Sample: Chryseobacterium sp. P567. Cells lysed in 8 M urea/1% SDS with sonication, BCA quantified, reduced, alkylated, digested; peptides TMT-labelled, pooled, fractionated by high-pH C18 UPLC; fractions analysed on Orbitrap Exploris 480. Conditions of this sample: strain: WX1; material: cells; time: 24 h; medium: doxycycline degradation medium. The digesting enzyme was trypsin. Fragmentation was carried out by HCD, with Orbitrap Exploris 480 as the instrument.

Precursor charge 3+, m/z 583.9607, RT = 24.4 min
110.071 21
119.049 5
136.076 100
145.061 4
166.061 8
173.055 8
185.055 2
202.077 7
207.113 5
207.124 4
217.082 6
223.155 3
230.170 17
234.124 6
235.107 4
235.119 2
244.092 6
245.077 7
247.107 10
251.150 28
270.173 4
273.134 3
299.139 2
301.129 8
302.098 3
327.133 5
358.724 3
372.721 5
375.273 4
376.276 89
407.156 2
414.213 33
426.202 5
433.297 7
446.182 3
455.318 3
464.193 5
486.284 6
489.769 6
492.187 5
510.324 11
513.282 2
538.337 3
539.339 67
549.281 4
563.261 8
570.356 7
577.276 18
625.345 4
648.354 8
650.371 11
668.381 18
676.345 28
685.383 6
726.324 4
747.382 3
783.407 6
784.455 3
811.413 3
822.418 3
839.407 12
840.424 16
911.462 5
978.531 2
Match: LHYYVYAGDEYK(tmt)
Conf.: tentative, 50%
Other candidates: IHYYVYAGDEYK(tmt) (tentative, 50%)
I/L variants: identical fragment masses.
Peak annotations under the best match:
110.071 21 imm. H
119.049 5 n/a
136.076 100 imm. Y
145.061 4 int(GD-28)
166.061 8 n/a
173.055 8 int(GD)
185.055 2 n/a
202.077 7 n/a
207.113 5 int(YA-28)
207.124 4 n/a
217.082 6 int(DE-28)
223.155 3 a2
230.170 17 tag ion
234.124 6 n/a
235.107 4 int(YA)
235.119 2 n/a
244.092 6 int(AGD)
245.077 7 int(DE)
247.107 10 n/a
251.150 28 b2
270.173 4 y2(2+)
273.134 3 int(HY-28)
299.139 2 int(YY-28)
301.129 8 int(HY)
302.098 3 int(GDE)
327.133 5 int(YY)
358.724 3 n/a
372.721 5 n/a
375.273 4 n/a
376.276 89 y1
407.156 2 int(YAGD)
414.213 33 b3
426.202 5 int(YYV)
433.297 7 n/a
446.182 3 n/a
455.318 3 n/a
464.193 5 int(HYY)
486.284 6 n/a
489.769 6 n/a
492.187 5 n/a
510.324 11 n/a
513.282 2 n/a
538.337 3 n/a
539.339 67 y2
549.281 4 a4
563.261 8 int(HYYV)
570.356 7 n/a
577.276 18 b4
625.345 4 n/a
648.354 8 a5
650.371 11 y3-18
668.381 18 y3
676.345 28 b5
685.383 6 n/a
726.324 4 n/a
747.382 3 n/a
783.407 6 y4
784.455 3 n/a
811.413 3 a6
822.418 3 y5-18
839.407 12 b6
840.424 16 y5
911.462 5 y6
978.531 2 n/a